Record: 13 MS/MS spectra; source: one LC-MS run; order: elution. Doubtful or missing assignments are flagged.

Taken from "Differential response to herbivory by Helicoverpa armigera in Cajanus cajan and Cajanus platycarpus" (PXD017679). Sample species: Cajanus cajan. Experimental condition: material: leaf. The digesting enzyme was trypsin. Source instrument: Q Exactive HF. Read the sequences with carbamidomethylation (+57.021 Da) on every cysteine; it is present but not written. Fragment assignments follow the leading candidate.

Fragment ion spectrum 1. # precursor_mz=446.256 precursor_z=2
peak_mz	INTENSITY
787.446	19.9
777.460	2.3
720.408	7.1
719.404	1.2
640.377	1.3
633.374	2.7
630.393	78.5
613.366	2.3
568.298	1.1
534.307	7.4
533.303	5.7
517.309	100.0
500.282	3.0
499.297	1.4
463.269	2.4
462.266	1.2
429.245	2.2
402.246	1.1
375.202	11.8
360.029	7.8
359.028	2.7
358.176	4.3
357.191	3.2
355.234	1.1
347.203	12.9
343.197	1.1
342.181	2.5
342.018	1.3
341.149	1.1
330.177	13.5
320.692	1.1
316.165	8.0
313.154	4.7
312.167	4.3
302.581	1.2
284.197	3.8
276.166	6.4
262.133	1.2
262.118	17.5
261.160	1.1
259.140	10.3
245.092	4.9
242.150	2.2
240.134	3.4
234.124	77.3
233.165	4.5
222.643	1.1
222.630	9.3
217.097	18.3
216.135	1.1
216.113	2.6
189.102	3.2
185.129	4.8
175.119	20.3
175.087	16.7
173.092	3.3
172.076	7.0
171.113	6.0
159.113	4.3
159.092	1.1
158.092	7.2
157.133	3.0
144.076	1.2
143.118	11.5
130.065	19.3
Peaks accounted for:
y1 175.119
y2 276.166
y3 347.203
y5 517.309
y6 630.393
y7 777.460
b2 262.118
b3 375.202
y1-NH3 158.092
y2-NH3 259.140
y3-NH3 330.177
y4-NH3 429.245
y5-H2O 499.297
y5-NH3 500.282
y6-NH3 613.366
b2-NH3 245.092
b3-H2O 357.191
b3-NH3 358.176
a2 234.124
AV-CO internal 143.118
IA-CO internal 157.133
AV internal 171.113
AT internal 173.092
IA internal 185.129
FI-CO internal 233.165
AVA internal 242.150
FI internal 261.160
IAV internal 284.197
AVAT internal 343.197
IAVA internal 355.234
Matches:
- NFIAVATR (0.99)

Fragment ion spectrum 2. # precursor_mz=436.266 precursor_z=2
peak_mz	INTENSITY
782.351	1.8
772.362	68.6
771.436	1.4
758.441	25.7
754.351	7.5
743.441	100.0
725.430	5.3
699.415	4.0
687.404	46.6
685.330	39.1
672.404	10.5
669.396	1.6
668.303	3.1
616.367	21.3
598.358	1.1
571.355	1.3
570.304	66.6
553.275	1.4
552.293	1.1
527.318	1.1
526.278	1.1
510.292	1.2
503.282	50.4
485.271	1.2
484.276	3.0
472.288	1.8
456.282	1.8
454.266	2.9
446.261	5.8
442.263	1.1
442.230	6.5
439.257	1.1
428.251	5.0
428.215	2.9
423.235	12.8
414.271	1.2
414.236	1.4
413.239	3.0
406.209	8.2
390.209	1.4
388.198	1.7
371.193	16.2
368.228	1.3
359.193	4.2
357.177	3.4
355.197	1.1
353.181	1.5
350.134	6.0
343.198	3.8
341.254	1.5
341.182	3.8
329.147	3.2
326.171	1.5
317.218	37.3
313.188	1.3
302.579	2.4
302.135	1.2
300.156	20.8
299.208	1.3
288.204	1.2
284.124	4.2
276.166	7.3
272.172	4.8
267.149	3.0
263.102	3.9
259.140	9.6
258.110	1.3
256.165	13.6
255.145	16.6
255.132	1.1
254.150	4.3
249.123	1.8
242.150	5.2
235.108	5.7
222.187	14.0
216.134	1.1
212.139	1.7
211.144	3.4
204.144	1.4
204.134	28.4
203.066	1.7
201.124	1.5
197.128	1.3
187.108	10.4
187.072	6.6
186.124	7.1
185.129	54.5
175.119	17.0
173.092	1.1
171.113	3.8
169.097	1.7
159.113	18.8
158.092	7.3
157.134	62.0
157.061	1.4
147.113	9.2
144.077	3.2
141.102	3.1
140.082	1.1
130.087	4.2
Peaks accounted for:
y1 147.113
y2 204.134
y3 317.218
y4 446.261
y5 503.282
y6 616.367
y7 687.404
y8 758.441
b2 185.129
b3 256.165
y1-NH3 130.087
y2-H2O 186.124
y2-NH3 187.108
y3-H2O 299.208
y4-H2O 428.251
y5-H2O 485.271
y6-H2O 598.358
y7-H2O 669.396
a2 157.134
AIG internal 242.150
IGE internal 300.156
AAIG internal 313.188
GELG internal 357.177
AIGE internal 371.193
IGEL internal 413.239
Matches:
- LAAIGELGK (0.99)

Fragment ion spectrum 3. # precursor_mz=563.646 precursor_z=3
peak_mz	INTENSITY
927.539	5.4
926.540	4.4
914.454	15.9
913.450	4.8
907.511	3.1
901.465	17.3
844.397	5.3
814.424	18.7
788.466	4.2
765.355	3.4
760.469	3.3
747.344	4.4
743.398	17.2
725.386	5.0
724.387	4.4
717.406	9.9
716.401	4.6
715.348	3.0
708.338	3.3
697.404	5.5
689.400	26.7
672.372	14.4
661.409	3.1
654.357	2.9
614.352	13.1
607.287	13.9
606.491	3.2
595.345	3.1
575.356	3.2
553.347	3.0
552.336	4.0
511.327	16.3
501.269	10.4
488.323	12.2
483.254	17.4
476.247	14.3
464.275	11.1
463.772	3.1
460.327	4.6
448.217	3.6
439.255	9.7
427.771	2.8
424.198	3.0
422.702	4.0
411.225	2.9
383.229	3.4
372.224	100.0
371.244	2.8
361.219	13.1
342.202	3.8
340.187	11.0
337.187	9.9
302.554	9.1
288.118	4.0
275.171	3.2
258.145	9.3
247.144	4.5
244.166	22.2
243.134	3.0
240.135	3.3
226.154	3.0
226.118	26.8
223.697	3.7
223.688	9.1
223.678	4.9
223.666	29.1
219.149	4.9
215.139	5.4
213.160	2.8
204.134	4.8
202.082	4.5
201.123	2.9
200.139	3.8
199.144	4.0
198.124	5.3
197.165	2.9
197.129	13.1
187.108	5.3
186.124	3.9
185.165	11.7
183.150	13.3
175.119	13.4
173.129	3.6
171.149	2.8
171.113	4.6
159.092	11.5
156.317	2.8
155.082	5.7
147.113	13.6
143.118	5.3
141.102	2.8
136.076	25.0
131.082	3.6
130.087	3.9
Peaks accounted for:
y1 147.113
y2 275.171
y3 372.224
y4 501.269
y5 614.352
y6 743.398
y7 814.424
y8 901.465
b4 488.323
b5 575.356
b6 689.400
b7 788.466
y1-NH3 130.087
y2-NH3 258.145
y4-H2O 483.254
y6-H2O 725.386
b3-H2O 371.244
b3-H2O++ 186.124
b6-NH3 672.372
a4 460.327
a6 661.409
a7 760.469
SAE internal 288.118
IEP internal 340.187
FVSN internal 448.217
Matches:
- KIFVSNVSAEIEPQK (0.99)

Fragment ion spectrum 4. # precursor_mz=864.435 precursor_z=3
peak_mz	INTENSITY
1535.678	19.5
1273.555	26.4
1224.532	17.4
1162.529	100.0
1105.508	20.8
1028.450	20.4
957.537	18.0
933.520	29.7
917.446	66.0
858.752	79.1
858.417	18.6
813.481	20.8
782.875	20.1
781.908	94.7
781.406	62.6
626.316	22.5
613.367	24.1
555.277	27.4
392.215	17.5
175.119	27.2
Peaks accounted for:
y4 392.215
y5 555.277
y6 626.316
y9 917.446
y11 1105.508
y12 1162.529
y16 1535.678
b6 613.367
b8 813.481
b10 957.537
y13-NH3 1273.555
parent-NH3+++ 858.752
Matches:
- KNGSIISIGSVSSAQGGMGPHAYTGSK (0.90)

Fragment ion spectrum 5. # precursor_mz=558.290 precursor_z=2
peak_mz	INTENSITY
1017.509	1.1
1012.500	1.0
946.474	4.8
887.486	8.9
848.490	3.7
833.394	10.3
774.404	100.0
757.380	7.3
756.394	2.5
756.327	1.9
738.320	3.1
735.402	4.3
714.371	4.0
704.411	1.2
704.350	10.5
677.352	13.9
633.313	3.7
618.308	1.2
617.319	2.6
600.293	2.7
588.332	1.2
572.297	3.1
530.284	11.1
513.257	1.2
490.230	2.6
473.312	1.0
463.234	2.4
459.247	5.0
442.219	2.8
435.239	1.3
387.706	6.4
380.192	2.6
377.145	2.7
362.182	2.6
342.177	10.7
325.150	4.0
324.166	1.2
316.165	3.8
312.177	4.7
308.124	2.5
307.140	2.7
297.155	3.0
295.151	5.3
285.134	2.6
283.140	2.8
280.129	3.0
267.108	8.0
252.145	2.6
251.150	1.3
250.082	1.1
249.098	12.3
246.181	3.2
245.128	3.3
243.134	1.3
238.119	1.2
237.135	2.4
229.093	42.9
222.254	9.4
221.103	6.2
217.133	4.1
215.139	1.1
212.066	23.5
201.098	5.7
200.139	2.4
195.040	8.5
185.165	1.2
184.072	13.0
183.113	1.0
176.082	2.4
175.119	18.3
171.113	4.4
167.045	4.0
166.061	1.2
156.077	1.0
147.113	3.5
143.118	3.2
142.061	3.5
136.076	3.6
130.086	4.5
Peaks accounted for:
y1 175.119
y2 312.177
y3 459.247
y4 530.284
y5 677.352
y6 774.404
y6++ 387.706
y7 887.486
b2 229.093
b3 342.177
y2-NH3 295.151
y3-NH3 442.219
y4-NH3 513.257
y6-NH3 757.380
b2-NH3 212.066
b3-H2O 324.166
b3-NH3 325.150
a2 201.098
PF-CO internal 217.133
PF internal 245.128
FH internal 285.134
PFA internal 316.165
PFAF internal 463.234
PFAFH internal 600.293
Matches:
- NNLPFAFHR (0.99)
Likely interfering peptide: VALEACVQAR (2+), giving b2 171.113, y5 633.313, y6 704.350, y7 833.394, y8 946.474, y9 1017.509

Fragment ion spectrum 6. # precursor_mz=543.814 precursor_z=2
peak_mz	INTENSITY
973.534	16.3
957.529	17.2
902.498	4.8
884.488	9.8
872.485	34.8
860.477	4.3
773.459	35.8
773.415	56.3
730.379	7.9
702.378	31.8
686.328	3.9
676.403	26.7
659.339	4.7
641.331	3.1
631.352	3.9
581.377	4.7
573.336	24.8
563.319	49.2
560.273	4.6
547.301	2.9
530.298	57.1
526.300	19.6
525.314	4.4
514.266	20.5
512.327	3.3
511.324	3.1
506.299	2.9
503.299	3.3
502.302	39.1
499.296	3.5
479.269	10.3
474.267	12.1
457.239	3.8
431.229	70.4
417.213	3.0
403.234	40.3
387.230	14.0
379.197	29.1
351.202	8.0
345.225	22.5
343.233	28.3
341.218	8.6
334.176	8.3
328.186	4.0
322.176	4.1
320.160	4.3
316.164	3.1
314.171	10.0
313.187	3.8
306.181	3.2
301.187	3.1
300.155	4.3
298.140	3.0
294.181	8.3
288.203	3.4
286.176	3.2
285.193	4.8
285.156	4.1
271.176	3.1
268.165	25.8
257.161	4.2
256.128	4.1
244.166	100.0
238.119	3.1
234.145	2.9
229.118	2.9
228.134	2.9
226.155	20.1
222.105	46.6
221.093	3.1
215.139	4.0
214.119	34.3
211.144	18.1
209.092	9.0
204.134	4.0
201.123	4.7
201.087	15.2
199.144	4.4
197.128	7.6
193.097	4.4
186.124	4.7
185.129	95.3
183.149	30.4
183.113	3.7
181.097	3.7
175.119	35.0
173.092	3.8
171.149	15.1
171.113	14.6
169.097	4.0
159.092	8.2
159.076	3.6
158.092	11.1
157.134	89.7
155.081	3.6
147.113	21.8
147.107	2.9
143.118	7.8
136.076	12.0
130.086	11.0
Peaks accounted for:
y1 147.113
y2 244.166
y3 343.233
y4 506.299
y5 563.319
y6 676.403
y7 773.459
y7++ 387.230
y8 902.498
y9 973.534
b2 185.129
b3 314.171
y1-NH3 130.086
y2-H2O 226.155
y8-H2O 884.488
a2 157.134
a3 286.176
PLG internal 268.165
AEP internal 298.140
GYV internal 320.160
LGY internal 334.176
GYVP internal 417.213
PLGY internal 431.229
PLGYV internal 530.298
Imm-Y 136.076
Matches:
- LAEPLGYVPK (0.99)
Likely interfering peptide: GGVVAEVEGLR (2+), giving y1 175.119, b3 214.119, y2 288.203, b4 313.187, y3 345.225, y4 474.267, y5 573.336, y6 702.378, y7 773.415, y8 872.485

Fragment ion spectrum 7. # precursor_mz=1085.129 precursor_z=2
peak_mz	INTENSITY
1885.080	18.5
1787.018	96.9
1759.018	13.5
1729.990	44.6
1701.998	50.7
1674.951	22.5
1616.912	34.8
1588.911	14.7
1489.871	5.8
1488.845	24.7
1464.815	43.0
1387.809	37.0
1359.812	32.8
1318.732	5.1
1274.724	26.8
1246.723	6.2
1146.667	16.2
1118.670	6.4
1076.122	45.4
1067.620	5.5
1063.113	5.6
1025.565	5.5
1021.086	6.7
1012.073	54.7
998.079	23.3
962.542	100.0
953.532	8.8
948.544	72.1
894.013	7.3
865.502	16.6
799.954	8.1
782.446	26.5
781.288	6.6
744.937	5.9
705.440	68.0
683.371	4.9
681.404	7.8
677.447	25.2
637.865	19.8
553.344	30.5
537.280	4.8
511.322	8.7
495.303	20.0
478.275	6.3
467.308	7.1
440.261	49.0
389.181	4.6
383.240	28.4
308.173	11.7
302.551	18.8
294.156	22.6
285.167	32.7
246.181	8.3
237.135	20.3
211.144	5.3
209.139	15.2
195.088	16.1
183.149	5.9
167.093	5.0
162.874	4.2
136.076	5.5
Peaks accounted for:
y2 246.181
y3 383.240
y4 440.261
y5 553.344
y6 681.404
y7 782.446
y14 1464.815
y16 1674.951
y18 1885.080
b3 285.167
b5 495.303
b7 705.440
b12 1146.667
b13 1274.724
b13++ 637.865
b14 1387.809
b15 1488.845
b15++ 744.937
b16 1616.912
b17 1729.990
b17++ 865.502
b18 1787.018
b18++ 894.013
b19++ 962.542
b20++ 1012.073
y10-H2O 1118.670
b5-NH3 478.275
b16-H2O++ 799.954
b19-H2O++ 953.532
a5 467.308
a7 677.447
a13 1246.723
a14 1359.812
a16 1588.911
a17 1701.998
a18 1759.018
parent-H2O++ 1076.122
GH-CO internal 167.093
PI-CO internal 183.149
GH internal 195.088
HV-CO internal 209.139
PI internal 211.144
HV internal 237.135
GHV internal 294.156
LGH internal 308.173
Matches:
- AGRPIPIPSSGLQITQLGHVK (0.99)

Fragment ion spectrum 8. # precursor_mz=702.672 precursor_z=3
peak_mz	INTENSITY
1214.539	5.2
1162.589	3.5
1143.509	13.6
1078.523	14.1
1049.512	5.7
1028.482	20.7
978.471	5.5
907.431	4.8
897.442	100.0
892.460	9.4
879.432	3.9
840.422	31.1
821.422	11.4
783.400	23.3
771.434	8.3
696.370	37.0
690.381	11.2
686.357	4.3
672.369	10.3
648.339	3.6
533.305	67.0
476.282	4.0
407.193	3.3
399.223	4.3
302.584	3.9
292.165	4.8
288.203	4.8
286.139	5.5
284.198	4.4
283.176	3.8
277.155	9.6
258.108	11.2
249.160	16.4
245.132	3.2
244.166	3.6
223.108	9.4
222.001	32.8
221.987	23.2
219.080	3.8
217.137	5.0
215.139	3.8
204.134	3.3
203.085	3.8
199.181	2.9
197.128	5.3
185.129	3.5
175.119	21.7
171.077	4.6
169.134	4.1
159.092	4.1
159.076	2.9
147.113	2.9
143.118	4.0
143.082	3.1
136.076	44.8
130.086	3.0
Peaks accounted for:
y1 175.119
y2 288.203
y4 476.282
y5 533.305
y6 696.370
y7 783.400
y8 840.422
y9 897.442
y10 1028.482
y11 1143.509
y12 1214.539
b2 292.165
b3 407.193
b6 690.381
b7 821.422
b8 892.460
b10 1078.523
y9-H2O 879.432
b6-H2O 672.369
AA internal 143.082
TL-H2O internal 197.128
MA internal 203.085
TL internal 215.139
LM-CO internal 217.137
LM internal 245.132
AAD internal 258.108
GIL internal 284.198
DGI internal 286.139
DGIL internal 399.223
Imm-Y 136.076
Matches:
- YKDGILMAADMGGSYGSTLR (0.99)

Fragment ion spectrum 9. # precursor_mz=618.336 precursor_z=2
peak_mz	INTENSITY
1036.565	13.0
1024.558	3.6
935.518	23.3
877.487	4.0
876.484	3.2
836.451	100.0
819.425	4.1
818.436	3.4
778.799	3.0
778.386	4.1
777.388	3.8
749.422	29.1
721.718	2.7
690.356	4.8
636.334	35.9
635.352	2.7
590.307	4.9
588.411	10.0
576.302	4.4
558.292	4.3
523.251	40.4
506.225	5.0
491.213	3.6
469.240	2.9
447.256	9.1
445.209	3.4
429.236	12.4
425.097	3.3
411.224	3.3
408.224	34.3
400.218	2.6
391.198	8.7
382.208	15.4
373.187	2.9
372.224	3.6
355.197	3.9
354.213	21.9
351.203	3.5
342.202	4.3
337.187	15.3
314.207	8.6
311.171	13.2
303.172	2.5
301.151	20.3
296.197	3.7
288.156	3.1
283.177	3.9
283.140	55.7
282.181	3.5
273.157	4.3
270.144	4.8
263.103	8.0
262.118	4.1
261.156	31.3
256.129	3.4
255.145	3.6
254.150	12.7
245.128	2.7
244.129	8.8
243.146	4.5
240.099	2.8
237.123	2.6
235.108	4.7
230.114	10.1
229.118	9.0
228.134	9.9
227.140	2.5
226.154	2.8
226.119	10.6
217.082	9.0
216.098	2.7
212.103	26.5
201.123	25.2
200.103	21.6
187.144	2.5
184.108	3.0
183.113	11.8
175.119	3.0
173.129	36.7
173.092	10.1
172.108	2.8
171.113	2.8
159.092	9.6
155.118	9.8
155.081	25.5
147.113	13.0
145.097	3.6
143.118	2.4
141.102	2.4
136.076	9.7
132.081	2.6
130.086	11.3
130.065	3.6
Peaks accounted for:
y1 147.113
y2 261.156
y3 408.224
y4 523.251
y5 636.334
y6 749.422
y7 836.451
y8 935.518
y9 1036.565
b3 200.103
b4 301.151
b5 400.218
y1-NH3 130.086
y2-H2O 243.146
y2-NH3 244.129
y3-NH3 391.198
y4-NH3 506.225
y7-H2O 818.436
y7-NH3 819.425
b4-H2O 283.140
b5-H2O 382.208
b6-H2O 469.240
a3 172.108
a4 273.157
a5 372.224
AT-CO internal 145.097
AT-H2O internal 155.081
AT internal 173.092
TV-CO internal 173.129
TV-H2O internal 183.113
TV internal 201.123
GAT-H2O internal 212.103
LD internal 229.118
GAT internal 230.114
DF-CO internal 235.108
FN internal 262.118
DF internal 263.103
TVS-H2O internal 270.144
TVS internal 288.156
SIL-H2O internal 296.197
SIL internal 314.207
ILD internal 342.202
SILD internal 429.236
Matches:
- AGATVSILDFNK (0.99)

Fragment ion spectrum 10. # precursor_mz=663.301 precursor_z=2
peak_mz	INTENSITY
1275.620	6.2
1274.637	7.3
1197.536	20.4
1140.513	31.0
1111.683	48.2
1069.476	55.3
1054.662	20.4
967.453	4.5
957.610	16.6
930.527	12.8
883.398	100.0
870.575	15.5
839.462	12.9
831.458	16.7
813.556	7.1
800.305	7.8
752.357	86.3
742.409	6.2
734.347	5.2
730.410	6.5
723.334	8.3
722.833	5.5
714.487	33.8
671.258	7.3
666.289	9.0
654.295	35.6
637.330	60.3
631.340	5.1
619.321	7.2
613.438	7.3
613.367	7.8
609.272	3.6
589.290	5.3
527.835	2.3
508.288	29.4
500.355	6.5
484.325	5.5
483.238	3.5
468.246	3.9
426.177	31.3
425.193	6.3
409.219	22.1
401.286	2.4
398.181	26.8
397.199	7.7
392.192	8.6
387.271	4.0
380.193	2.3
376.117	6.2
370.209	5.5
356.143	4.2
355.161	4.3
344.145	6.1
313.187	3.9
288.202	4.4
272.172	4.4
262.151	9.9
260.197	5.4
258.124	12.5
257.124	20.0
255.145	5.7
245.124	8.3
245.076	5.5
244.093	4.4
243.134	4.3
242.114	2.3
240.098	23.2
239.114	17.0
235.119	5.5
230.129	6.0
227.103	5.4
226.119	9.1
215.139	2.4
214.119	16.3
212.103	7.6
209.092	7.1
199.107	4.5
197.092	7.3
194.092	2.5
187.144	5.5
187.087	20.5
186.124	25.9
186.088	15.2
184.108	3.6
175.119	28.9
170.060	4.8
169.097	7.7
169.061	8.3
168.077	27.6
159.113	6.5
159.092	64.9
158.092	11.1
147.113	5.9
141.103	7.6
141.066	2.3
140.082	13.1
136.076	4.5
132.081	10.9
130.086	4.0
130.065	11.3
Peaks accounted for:
y1 175.119
y2 262.151
y3 409.219
y4 508.288
y5 637.330
y6 752.357
y7 883.398
y8 1069.476
y9 1140.513
y10 1197.536
b2 186.088
b3 257.124
y2-NH3 245.124
y3-NH3 392.192
y5-H2O 619.321
y6-H2O 734.347
b2-H2O 168.077
b2-NH3 169.061
b3-H2O 239.114
b3-NH3 240.098
b4-H2O 425.193
b4-NH3 426.177
b6-H2O 671.258
b7-H2O 800.305
a2 158.092
parent-H2O++ 654.295
AW-CO internal 230.129
DE internal 245.076
AW internal 258.124
DEV internal 344.145
MDE internal 376.117
Imm-W 159.092
Matches:
- QGAWMDEVFSR (0.99)

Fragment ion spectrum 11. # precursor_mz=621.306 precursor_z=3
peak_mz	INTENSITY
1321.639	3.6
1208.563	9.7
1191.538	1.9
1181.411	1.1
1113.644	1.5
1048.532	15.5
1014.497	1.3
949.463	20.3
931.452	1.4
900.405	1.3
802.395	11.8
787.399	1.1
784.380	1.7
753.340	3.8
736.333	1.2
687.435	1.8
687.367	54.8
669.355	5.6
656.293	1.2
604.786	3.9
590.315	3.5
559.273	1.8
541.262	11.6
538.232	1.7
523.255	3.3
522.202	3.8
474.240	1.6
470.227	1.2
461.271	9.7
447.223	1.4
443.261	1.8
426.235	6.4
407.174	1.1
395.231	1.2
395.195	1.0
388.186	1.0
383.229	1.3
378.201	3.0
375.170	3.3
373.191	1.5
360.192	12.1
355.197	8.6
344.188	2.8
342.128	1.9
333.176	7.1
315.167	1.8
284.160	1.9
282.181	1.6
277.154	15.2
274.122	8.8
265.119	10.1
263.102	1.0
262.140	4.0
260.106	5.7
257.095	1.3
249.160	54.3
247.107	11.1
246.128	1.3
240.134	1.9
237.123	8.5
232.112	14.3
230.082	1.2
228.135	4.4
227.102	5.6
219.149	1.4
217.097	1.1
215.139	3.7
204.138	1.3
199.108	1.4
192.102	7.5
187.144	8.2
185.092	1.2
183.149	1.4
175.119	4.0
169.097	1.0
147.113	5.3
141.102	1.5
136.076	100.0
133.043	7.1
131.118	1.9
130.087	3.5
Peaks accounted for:
y1 147.113
y2 262.140
y3 333.176
y4 461.271
y5 590.315
y6 687.367
y6++ 344.188
y7 802.395
y8 949.463
y9 1048.532
y10 1208.563
y10++ 604.786
y11 1321.639
b2 277.154
b4 541.262
y1-NH3 130.087
y3-H2O 315.167
y4-H2O 443.261
y6-H2O 669.355
y7-H2O 784.380
y8-H2O 931.452
y10-NH3 1191.538
b4-H2O 523.255
a2 249.160
TL-CO internal 187.144
PE-CO internal 199.108
TL internal 215.139
PE internal 227.102
CV-CO internal 232.112
YT-CO internal 237.123
LC-CO internal 246.128
YT-H2O internal 247.107
CV internal 260.106
FD internal 263.102
YT internal 265.119
LC internal 274.122
DPE internal 342.128
PEK internal 355.197
LYT-H2O internal 360.192
LCV internal 373.191
TLC internal 375.170
LYT internal 378.201
CVF internal 407.174
PEKA internal 426.235
DPEK internal 470.227
TLCV internal 474.240
CVFD internal 522.202
YTLC internal 538.232
Imm-C(cam) 133.043
Imm-Y 136.076
Matches:
- YLYTLCVFDPEKADK (0.95)

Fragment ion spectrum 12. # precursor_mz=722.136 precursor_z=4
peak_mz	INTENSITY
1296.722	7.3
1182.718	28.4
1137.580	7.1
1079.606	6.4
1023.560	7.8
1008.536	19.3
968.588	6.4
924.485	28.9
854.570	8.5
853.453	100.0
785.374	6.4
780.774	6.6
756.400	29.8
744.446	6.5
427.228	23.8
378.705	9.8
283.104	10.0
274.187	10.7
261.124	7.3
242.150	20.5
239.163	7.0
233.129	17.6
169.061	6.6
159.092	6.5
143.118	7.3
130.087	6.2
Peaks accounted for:
y2 274.187
y7 756.400
y7++ 378.705
y8 853.453
y8++ 427.228
y9 924.485
y10 1023.560
b3 242.150
Imm-W 159.092
Matches:
- AAVAWEPNKPLTIEDVQVAPPQAGEVR (0.60)

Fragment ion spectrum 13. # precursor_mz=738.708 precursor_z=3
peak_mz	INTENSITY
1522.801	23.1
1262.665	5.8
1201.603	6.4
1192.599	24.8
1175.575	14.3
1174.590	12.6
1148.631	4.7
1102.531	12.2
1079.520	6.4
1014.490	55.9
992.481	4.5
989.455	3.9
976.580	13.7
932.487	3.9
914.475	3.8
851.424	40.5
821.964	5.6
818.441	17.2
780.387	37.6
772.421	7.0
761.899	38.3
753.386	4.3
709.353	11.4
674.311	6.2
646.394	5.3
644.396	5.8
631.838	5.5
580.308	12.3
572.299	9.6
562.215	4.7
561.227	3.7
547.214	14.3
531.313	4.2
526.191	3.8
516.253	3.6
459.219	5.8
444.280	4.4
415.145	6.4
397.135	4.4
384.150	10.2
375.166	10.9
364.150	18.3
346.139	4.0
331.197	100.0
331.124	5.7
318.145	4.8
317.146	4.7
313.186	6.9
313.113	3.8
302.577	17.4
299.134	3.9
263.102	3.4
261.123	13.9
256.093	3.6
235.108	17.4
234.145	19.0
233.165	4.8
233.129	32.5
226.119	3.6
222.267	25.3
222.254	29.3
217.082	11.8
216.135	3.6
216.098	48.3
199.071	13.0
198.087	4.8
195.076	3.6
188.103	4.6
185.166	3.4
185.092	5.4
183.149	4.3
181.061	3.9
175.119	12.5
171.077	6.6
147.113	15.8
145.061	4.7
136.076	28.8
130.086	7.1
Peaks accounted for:
y1 147.113
y2 234.145
y3 331.197
y4 444.280
y5 531.313
y6 644.396
y9 976.580
y11 1148.631
y12 1262.665
y12++ 631.838
y14 1522.801
y14++ 761.899
y15++ 818.441
b2 216.098
b3 317.146
y1-NH3 130.086
y2-H2O 216.135
y3-H2O 313.186
y14-NH3++ 753.386
b2-H2O 198.087
b2-NH3 199.071
b3-H2O 299.134
b4-NH3 415.145
b5-H2O 561.227
b5-NH3 562.215
b6-H2O 674.311
a2 188.103
PS internal 185.092
TD internal 217.082
PY-CO internal 233.129
DF-CO internal 235.108
PY internal 261.123
DF internal 263.102
NTD-H2O internal 313.113
NTD internal 331.124
TDF-H2O internal 346.139
TDF internal 364.150
PYN internal 375.166
PYNGD internal 547.214
Imm-Y 136.076
Matches:
- TNTDFLPYNGDGFKLSIPSK (0.99)